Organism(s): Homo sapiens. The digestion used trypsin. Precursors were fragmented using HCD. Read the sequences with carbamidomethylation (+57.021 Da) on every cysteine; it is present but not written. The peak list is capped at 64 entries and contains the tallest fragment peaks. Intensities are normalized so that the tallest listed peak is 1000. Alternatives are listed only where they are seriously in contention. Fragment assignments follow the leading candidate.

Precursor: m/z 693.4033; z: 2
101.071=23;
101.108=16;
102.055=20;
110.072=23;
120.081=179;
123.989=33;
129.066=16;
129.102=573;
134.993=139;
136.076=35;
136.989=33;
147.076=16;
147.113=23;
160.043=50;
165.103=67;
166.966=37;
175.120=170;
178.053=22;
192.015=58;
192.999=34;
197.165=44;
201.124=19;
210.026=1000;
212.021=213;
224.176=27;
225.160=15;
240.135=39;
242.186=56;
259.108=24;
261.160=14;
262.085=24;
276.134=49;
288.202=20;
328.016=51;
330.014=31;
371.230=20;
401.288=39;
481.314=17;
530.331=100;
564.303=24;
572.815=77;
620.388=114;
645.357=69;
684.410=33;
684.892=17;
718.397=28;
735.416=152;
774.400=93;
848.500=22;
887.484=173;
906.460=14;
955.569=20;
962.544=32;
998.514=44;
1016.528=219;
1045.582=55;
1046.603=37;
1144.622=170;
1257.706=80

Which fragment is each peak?
175.120: y1 +R
288.202: y2 +L
401.288: y3 +I
530.331: y4 +E
645.357: y5 +D
774.400: y6 +E
887.484: y7 +L
1016.528: y8 +E
1144.622: y9 +K
572.815: y9(2+)
1257.706: y10 +L
242.186: b2 +KL
371.230: b6(2+)
998.514: y8-H2O
564.303: y9-NH3(2+)
224.176: b2-H2O
225.160: b2-NH3
481.314: b4-H2O
101.108: a1
684.892: p-NH3(2+)
102.055: immonium E

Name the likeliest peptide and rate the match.
KLKELEDEILR (prob. 99%)

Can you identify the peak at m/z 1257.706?
Identity of m/z 1257.706: y10 - the last 10 residues (LKELEDEILR), charge 1+.

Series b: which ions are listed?
b2 and b6.